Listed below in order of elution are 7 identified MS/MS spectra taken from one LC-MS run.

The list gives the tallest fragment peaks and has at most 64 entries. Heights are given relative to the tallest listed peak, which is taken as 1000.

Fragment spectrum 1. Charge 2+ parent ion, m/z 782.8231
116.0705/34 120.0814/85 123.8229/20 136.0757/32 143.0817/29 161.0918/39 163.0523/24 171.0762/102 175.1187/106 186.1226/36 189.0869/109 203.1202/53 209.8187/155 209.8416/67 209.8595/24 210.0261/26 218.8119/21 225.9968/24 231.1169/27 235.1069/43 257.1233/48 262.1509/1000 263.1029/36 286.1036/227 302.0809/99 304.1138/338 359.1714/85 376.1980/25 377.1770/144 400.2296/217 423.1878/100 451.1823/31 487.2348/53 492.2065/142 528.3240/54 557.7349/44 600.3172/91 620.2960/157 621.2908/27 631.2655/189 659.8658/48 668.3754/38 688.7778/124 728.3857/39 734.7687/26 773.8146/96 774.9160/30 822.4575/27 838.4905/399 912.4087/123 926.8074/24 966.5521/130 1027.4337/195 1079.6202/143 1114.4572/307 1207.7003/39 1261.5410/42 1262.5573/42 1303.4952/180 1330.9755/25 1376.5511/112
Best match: STDFSDEYKDDSR
Estimated confidence: 0.99
Marked peaks: immonium F 120.0814, immonium Y 136.0757, a2 161.0918, b2-H2O 171.0762, y1 175.1187, b2 189.0869, int(FS) 235.1069, y2 262.1509, int(DF) 263.1029, b3-H2O 286.1036, b3 304.1138, y3-H2O 359.1714, y3 377.1770, a4 423.1878, b4 451.1823, y4 492.2065, y9^2+ 557.7349, y5 620.2960, y10^2+ 631.2655, y11^2+ 688.7778, precursor-H2O^2+ 773.8146, y7 912.4087, y8 1027.4337, y9 1114.4572, y10 1261.5410, b11 1303.4952, y11 1376.5511
Probably mixed in: MVQQLQPNVKPQR [z=2] - b2 231.1169, y3 400.2296, b4 487.2348, y4 528.3240, b5 600.3172, y7 838.4905, y8 966.5521

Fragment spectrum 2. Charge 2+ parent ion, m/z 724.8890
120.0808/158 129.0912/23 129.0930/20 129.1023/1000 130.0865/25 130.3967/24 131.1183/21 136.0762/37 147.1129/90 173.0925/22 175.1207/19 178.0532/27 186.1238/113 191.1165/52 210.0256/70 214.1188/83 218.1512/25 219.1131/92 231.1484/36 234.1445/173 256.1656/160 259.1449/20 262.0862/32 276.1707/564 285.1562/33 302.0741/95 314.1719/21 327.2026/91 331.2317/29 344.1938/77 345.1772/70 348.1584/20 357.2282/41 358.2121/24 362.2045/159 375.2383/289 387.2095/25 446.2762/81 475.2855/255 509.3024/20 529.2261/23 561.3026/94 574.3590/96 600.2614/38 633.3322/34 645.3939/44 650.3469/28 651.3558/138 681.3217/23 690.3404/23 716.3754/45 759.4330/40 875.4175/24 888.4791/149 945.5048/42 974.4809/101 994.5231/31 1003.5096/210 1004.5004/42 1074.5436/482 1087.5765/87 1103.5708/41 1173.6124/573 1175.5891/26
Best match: FKVADENAVIQSK
Estimated confidence: 0.99
Marked peaks: immonium F 120.0808, y1-H2O 129.1023, y1-NH3 130.0865, y1 147.1129, y2 234.1445, b2-NH3 259.1449, b2 276.1707, int(NAV) 285.1562, y3-H2O 344.1938, y3-NH3 345.1772, b3-H2O 357.2282, b3-NH3 358.2121, y3 362.2045, b3 375.2383, b4 446.2762, y4 475.2855, b5 561.3026, y5 574.3590, y6 645.3939, y12^2+ 651.3558, b6 690.3404, precursor-NH3^2+ 716.3754, y7 759.4330, b8 875.4175, y8 888.4791, y9 1003.5096, y10 1074.5436, b10 1087.5765, y11 1173.6124

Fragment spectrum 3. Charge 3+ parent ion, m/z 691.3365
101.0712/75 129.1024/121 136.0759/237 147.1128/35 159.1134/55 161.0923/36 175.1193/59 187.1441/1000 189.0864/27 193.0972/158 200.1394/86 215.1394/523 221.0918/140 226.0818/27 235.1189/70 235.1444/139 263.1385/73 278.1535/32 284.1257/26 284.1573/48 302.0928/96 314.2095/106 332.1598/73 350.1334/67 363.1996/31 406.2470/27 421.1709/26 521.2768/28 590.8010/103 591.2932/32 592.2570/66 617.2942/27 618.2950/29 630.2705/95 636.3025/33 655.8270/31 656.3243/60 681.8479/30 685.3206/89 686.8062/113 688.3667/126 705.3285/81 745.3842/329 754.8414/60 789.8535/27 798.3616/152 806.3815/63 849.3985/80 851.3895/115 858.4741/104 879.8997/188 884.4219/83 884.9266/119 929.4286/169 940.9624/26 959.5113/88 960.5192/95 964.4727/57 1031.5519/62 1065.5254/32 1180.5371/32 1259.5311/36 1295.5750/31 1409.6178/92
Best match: MKTIVYSVNDDTLTNDDK
Estimated confidence: 0.90
Marked peaks: y1-H2O 129.1024, immonium Y 136.0759, y1 147.1128, y3^2+ 189.0864, y5 592.2570, precursor-H2O^3+ 685.3206, y6 705.3285, y7 806.3815

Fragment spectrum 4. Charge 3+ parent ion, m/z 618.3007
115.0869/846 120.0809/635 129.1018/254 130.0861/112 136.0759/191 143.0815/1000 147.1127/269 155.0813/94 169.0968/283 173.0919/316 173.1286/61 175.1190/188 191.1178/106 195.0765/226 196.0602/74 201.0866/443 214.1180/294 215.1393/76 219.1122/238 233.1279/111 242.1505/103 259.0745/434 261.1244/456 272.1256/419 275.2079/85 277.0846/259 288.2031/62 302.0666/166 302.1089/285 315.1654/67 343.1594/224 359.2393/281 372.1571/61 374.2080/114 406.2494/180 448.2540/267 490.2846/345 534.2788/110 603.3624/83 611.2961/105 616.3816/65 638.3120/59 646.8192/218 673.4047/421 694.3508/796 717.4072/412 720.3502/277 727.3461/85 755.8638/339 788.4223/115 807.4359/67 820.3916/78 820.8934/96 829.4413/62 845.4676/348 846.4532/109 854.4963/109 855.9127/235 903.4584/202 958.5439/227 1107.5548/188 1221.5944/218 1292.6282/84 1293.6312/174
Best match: AAAEAFANGFDDGPLMKK
Estimated confidence: 0.99
Marked peaks: a2 115.0869, immonium F 120.0809, y1-H2O 129.1018, y1-NH3 130.0861, b2 143.0815, y1 147.1127, int(GP) 155.0813, int(AE-CO) 173.0919, int(AF-CO) 191.1178, int(AE) 201.0866, b3 214.1180, int(AF) 219.1122, int(AAE) 272.1256, y2 275.2079, a4 315.1654, b4 343.1594, y3 406.2494, y11^2+ 611.2961, y5 616.3816, y12-NH3^2+ 638.3120, y12^2+ 646.8192, y6 673.4047, y13^2+ 720.3502, y14^2+ 755.8638, y7 788.4223, y15^2+ 820.3916, y15^2+ isotope 820.8934, y16^2+ 855.9127, y8 903.4584, y10 1107.5548, y11 1221.5944, y12 1292.6282
Probably mixed in: EM(+15.99)IQNIMALR [z=2] - y1 175.1190, b2 277.0846, y2 288.2031, y3 359.2393, y5 603.3624, y6 717.4072, y7 845.4676, y8 958.5439

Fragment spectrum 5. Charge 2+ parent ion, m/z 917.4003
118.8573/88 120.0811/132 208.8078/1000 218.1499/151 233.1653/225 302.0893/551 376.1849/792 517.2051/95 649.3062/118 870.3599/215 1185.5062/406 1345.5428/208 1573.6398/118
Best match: LFDLC(+57.02)DTVC(+57.02)C(+57.02)GFQAK
Estimated confidence: 0.90
Marked peaks: immonium F 120.0811, y2 218.1499, a2 233.1653, b3 376.1849, b5 649.3062, y7 870.3599, y10 1185.5062, y11 1345.5428, y13 1573.6398

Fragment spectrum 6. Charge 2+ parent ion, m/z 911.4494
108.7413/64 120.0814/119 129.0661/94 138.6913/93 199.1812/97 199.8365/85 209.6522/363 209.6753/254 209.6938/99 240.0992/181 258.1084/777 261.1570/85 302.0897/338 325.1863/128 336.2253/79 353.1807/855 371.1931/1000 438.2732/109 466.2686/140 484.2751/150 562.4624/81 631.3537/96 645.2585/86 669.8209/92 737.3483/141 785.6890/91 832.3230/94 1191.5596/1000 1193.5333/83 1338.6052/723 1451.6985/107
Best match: EQLIFPEIDFDDVNK
Estimated confidence: 0.90
Marked peaks: immonium F 120.0814, b2-H2O 240.0992, b2 258.1084, y2 261.1570, b3-H2O 353.1807, b3 371.1931, b4-H2O 466.2686, b4 484.2751, b5 631.3537, y11^2+ 669.8209, y6 737.3483, y10 1191.5596, y11 1338.6052, y12 1451.6985

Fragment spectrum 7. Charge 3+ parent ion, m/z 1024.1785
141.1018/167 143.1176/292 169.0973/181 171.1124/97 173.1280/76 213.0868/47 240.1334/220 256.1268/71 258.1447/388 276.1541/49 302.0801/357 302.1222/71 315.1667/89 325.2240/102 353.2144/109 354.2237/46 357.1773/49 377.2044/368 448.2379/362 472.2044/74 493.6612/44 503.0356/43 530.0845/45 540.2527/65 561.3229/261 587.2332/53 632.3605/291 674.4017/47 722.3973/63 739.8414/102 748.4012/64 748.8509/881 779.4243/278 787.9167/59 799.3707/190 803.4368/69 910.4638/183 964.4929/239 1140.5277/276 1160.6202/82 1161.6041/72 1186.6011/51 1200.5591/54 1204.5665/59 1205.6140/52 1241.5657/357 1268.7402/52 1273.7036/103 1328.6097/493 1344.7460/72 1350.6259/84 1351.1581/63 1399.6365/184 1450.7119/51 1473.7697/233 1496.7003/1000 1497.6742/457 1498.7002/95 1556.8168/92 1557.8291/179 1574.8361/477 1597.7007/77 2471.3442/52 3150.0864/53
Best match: GLSINWGVHPVLAETPASTDDMFALATEK
Estimated confidence: 0.99
Marked peaks: int(PA-CO) 141.1018, a2 143.1176, int(PA) 169.0973, b2 171.1124, b3-H2O 240.1334, int(PAS) 256.1268, b3 258.1447, y2 276.1541, int(SIN) 315.1667, b4-H2O 353.2144, int(TPAS) 357.1773, y3 377.2044, y4 448.2379, int(PASTD) 472.2044, y5 561.3229, int(PASTDD) 587.2332, y6 632.3605, y14-H2O^2+ 739.8414, y14^2+ 748.8509, y7 779.4243, b15^2+ 787.9167, y15^2+ 799.3707, y8 910.4638, b9 964.4929, y10 1140.5277, b11 1160.6202, y11 1241.5657, b12 1273.7036, y12 1328.6097, b13 1344.7460, y25^2+ 1350.6259, y13 1399.6365, y27^2+ 1450.7119, b14 1473.7697, y14 1496.7003, b15-H2O 1556.8168, b15-NH3 1557.8291, b15 1574.8361

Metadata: Conditions of this sample: organism: Liquorilactobacillus hordei; strain: TMW 1.1822; material: whole culture cells; treatment: none (single culture); time: 10 hour; medium: water kefir medium. The proteins underwent trypsin digestion. Setup: Q Exactive HF, HCD.